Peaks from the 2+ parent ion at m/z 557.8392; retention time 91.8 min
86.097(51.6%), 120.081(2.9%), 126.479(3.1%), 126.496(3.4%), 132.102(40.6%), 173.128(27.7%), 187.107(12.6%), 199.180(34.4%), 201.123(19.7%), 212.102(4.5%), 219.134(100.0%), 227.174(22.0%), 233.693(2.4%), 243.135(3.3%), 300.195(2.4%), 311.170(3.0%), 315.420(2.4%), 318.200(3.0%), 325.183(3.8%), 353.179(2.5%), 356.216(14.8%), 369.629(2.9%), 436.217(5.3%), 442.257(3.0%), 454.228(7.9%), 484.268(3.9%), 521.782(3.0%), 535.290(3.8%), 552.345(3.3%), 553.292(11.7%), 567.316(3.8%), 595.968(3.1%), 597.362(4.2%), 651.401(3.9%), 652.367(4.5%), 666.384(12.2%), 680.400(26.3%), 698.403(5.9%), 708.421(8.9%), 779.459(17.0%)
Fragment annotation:
m/z 132.102: y1
m/z 219.134: y2
m/z 318.200: y3
m/z 227.174: b2
m/z 356.216: b3
m/z 597.362: b6
m/z 698.403: b7
m/z 201.123: y2-H2O
m/z 300.195: y3-H2O
m/z 680.400: b7-H2O
m/z 779.459: b8-H2O
m/z 199.180: a2
m/z 187.107: internal VS
m/z 243.135: internal IE
m/z 86.097: imm. L/I
Suggested sequence: LIELGATVVSL - near certain
Elemental formula: C51H91N11O16; Explained intensity: 72%; Bond coverage: 7 of 10; From protein: Glutamate dehydrogenase (SMACR_07546, A0A8S9A0U9); Taxon: Sordaria macrospora; Observed mass: 1113.664 Da; Cleavage: one end was not made by the enzyme; Stretches of unproven order: L4-A6

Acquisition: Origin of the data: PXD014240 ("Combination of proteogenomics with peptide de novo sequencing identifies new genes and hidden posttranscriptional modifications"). Sample organism: Sordaria macrospora. Conditions of this sample: strain: R19027 (wild type); genotype: wild type; genome: PRJNA391581; material: mycelium; time: 7 days; medium: BMM liquid medium; method: trypsin digestion, pH 8. Digestion was done with trypsin.